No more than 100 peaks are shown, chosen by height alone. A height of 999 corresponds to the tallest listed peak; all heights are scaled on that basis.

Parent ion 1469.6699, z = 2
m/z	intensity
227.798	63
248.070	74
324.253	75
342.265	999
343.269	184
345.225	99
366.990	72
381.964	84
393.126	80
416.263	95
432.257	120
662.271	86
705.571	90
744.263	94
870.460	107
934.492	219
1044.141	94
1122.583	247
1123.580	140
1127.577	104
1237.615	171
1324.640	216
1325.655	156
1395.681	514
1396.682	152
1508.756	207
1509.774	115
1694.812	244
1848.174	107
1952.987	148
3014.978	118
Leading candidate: C[Carbamidomethyl]SYQSFDVEQWLASDTSPYELSAVR (very likely)
PTMs: carbamidomethylation on C1 | Elemental formula: C129H188N32O45S | Theoretical neutral mass: 2937.3127 Da | Error: +4.3 ppm | Bond coverage: 10 of 24 | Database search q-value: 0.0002 | Neutral mass: 2937.325 Da
Identified fragments: 1395.681 y13, 1122.583 y10, 1694.812 y15, 934.492 y8, 1324.640 y12, 1508.756 y14, 1237.615 y11, 1325.655 y12 M+1, 1396.682 y13 M+1, 1123.580 y10 M+1, 432.257 y4, 345.225 y3, 393.126 b3-18, 248.070 b2

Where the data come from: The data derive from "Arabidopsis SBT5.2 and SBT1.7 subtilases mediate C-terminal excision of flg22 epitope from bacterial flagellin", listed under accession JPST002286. The sample: organism: Arabidopsis thaliana; strain: Columbia; material: submerged culture medium; genotype: wild type; medium: B5 liquid medium with 1% sucrose; extract: Lys-C/trypsin digest. Enzyme used for proteolysis: trypsin. Acquired on Q Exactive with HCD.